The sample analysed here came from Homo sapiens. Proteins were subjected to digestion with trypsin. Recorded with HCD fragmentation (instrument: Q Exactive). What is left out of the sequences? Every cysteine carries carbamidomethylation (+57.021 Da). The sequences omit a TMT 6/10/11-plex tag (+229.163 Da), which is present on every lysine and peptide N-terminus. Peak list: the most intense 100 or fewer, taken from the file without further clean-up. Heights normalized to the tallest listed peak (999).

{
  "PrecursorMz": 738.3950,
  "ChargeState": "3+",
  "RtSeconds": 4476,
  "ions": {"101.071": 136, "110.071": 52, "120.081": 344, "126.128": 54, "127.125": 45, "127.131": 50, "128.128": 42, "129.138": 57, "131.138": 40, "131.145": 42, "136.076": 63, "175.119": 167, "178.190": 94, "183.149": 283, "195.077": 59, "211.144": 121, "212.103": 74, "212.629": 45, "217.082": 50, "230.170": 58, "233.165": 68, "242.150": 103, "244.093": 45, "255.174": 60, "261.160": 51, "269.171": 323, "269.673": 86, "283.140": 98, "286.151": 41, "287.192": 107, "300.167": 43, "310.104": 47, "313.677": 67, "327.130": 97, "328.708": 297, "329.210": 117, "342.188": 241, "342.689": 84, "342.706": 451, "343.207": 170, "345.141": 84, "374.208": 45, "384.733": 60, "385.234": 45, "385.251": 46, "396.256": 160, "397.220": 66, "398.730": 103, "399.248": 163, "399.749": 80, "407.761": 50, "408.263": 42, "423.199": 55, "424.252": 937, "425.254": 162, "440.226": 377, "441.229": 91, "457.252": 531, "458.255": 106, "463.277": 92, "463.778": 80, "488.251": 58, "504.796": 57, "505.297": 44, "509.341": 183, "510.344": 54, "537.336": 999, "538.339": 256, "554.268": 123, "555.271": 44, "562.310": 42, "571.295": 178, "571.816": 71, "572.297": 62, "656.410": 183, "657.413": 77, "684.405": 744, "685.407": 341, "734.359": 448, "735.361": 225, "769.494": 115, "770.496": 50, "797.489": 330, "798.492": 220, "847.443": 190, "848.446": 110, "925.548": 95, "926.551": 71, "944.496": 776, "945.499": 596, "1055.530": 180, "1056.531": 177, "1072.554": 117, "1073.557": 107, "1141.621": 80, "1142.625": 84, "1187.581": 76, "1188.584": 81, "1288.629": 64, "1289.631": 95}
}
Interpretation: GHLFLQTDQPIYNPGQR (confidence 0.99)
PTMs: only the fixed ones
Formula: C97[13C]4H154N27[15N]O28
Theoretical neutral mass: 2212.1592 Da
Explained intensity: 91%
Cleavages seen: 14 of 16
Peak labels: 175.119 is y1+, 457.252 is y4+, 571.295 is y5+, 286.151 is y5++, 734.359 is y6+, 847.443 is y7+, 944.496 is y8+, 1072.554 is y9+, 1187.581 is y10+, 1288.629 is y11+, 287.192 is b1+, 424.252 is b2+, 212.629 is b2++, 537.336 is b3+, 269.171 is b3++, 684.405 is b4+, 342.706 is b4++, 797.489 is b5+, 399.248 is b5++, 925.548 is b6+, 463.277 is b6++, 1141.621 is b8+, 342.188 is y3-H2O+, 440.226 is y4-NH3+, 554.268 is y5-NH3+, 1055.530 is y9-NH3+, 504.796 is b7-H2O++, 562.310 is b8-H2O++, 396.256 is a2+, 509.341 is a3+, 656.410 is a4+, 769.494 is a5+, 183.149 is int PI-CO, 211.144 is int PI, 212.103 is int NP, 217.082 is int TD, 233.165 is int LF-CO, 242.150 is int LQ, 244.093 is int DQ, 261.160 is int LF, 283.140 is int PGQ, 327.130 is int QTD-H2O, 345.141 is int QTD, 374.208 is int PIY, 488.251 is int PIYN, 101.071 is immonium Q, 110.071 is immonium H, 120.081 is immonium F, 136.076 is immonium Y, 230.170 is tag ion, 126.128 is tag reporter, 127.125 is tag reporter, 127.131 is tag reporter, 128.128 is tag reporter, 129.138 is tag reporter, 131.138 is tag reporter, 131.145 is tag reporter, 269.673 is b3++ isotope, 343.207 is b4++ isotope, 399.749 is b5++ isotope, 425.254 is b2+ isotope, 441.229 is y4-NH3+ isotope, 458.255 is y4+ isotope, 463.778 is b6++ isotope, 505.297 is b7-H2O++ isotope, 510.344 is a3+ isotope, 538.339 is b3+ isotope, 555.271 is y5-NH3+ isotope, 572.297 is y5+ isotope, 657.413 is a4+ isotope, 685.407 is b4+ isotope, 735.361 is y6+ isotope, 770.496 is a5+ isotope, 798.492 is b5+ isotope, 848.446 is y7+ isotope, 926.551 is b6+ isotope, 945.499 is y8+ isotope, 1056.531 is y9-NH3+ isotope, 1073.557 is y9+ isotope, 1142.625 is b8+ isotope, 1188.584 is y10+ isotope, 1289.631 is y11+ isotope